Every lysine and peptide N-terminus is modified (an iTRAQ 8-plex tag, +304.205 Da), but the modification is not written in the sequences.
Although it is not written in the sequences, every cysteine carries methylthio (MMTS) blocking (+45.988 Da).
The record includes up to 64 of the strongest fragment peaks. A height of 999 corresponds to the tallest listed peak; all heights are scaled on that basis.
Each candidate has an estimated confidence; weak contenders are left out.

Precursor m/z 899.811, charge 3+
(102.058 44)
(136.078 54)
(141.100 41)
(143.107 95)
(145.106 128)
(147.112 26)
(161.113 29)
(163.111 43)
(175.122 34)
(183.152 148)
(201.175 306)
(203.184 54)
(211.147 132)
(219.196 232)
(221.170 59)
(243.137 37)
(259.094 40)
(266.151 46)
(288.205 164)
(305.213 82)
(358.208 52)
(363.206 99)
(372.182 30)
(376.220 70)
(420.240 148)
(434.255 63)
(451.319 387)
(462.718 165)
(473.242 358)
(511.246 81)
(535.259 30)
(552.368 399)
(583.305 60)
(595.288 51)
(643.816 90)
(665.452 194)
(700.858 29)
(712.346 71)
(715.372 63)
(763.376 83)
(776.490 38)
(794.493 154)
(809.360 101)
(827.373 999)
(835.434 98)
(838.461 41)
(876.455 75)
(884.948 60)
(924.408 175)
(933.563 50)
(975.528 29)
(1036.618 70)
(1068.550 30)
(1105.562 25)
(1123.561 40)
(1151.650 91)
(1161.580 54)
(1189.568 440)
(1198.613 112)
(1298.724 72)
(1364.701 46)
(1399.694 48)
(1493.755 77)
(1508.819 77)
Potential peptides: {"DYEDPPPAPLFDLEELTK": "99%"}
Calculated monoisotopic mass: 2696.4046 Da; Share of listed intensity explained: 57%; Bonds covered: 12 of 17; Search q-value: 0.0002; Protein: Putative major intrinsic protein (Lalb_Chr01g0004291, A0A6A4R0J0); Observed mass: 2696.411 Da
Fragment annotation:
(102.058 44) (unknown)
(136.078 54) (imm(Y))
(141.100 41) (unknown)
(143.107 95) (unknown)
(145.106 128) (unknown)
(147.112 26) (unknown)
(161.113 29) (unknown)
(163.111 43) (unknown)
(175.122 34) (unknown)
(183.152 148) (unknown)
(201.175 306) (unknown)
(203.184 54) (unknown)
(211.147 132) (int PL)
(219.196 232) (unknown)
(221.170 59) (unknown)
(243.137 37) (int LE)
(259.094 40) (int EE)
(266.151 46) (int PPA)
(288.205 164) (unknown)
(305.213 82) (whole tag)
(358.208 52) (unknown)
(363.206 99) (int PPPA)
(372.182 30) (unknown)
(376.220 70) (unknown)
(420.240 148) (b1)
(434.255 63) (unknown)
(451.319 387) (y1)
(462.718 165) (unknown)
(473.242 358) (int PLFD)
(511.246 81) (unknown)
(535.259 30) (unknown)
(552.368 399) (y2)
(583.305 60) (b2)
(595.288 51) (unknown)
(643.816 90) (unknown)
(665.452 194) (y3)
(700.858 29) (unknown)
(712.346 71) (b3)
(715.372 63) (unknown)
(763.376 83) (unknown)
(776.490 38) (y4-H2O)
(794.493 154) (y4)
(809.360 101) (b4-H2O)
(827.373 999) (b4)
(835.434 98) (unknown)
(838.461 41) (unknown)
(876.455 75) (unknown)
(884.948 60) (unknown)
(924.408 175) (unknown)
(933.563 50) (unknown)
(975.528 29) (unknown)
(1036.618 70) (y6)
(1068.550 30) (unknown)
(1105.562 25) (unknown)
(1123.561 40) (unknown)
(1151.650 91) (y7)
(1161.580 54) (a8)
(1189.568 440) (b8)
(1198.613 112) (unknown)
(1298.724 72) (y8)
(1364.701 46) (unknown)
(1399.694 48) (b10)
(1493.755 77) (unknown)
(1508.819 77) (unknown)

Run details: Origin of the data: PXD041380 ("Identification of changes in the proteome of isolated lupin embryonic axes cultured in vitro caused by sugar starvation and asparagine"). Organisms in this study: Lupinus albus and Lupinus mutabilis. Conditions of this sample: material: embryonic axes; time: 96 h in vitro culture; medium: Heller medium. Proteolytic enzyme: trypsin. The spectra were recorded on Q Exactive.